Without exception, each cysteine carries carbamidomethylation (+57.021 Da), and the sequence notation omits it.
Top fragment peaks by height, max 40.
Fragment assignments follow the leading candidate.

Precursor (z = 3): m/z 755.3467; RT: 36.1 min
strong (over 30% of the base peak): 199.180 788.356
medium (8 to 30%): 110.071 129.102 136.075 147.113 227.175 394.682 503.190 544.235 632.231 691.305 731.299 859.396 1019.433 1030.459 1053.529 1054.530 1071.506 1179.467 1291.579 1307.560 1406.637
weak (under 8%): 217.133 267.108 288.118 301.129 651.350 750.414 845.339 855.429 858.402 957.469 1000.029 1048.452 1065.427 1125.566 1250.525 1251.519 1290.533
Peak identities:
* 788.356 = y7
* 199.180 = a2
* 691.305 = y6
* 136.075 = immonium Y
* 544.235 = y5
* 394.682 = y7^2
* 859.396 = y8
* 227.175 = b2
* 1307.560 = y13
* 1019.433 = y19^2
* 129.102 = y1-H2O
* 110.071 = immonium H
* 1291.579 = b12
* 1406.637 = y14
* 1071.506 = b10
* 147.113 = y1
* 1030.459 = y10
* 503.190 = int SDYH
* 858.402 = b7
* 1290.533 = y13-NH3
* 301.129 = int YH
* 267.108 = int HE
* 1251.519 = y12 13C
* 957.469 = b8
* 1250.525 = y12
Candidate: LISDYHEVGGYGNAPFNN(-17.03)GEK (35%); alternatively LISDYHEVGGYGNAPFN(-17.03)NGEK (35%); alternatively other (30%)
The peaks do not settle the modification site.

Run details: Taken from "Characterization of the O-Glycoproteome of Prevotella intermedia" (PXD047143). In terms of species, the sample is from Prevotella intermedia ATCC 25611 = DSM 20706. Sample details: strain: ATCC 25611. The digestion used trypsin. Measurements were performed with Orbitrap Fusion Lumos as the instrument.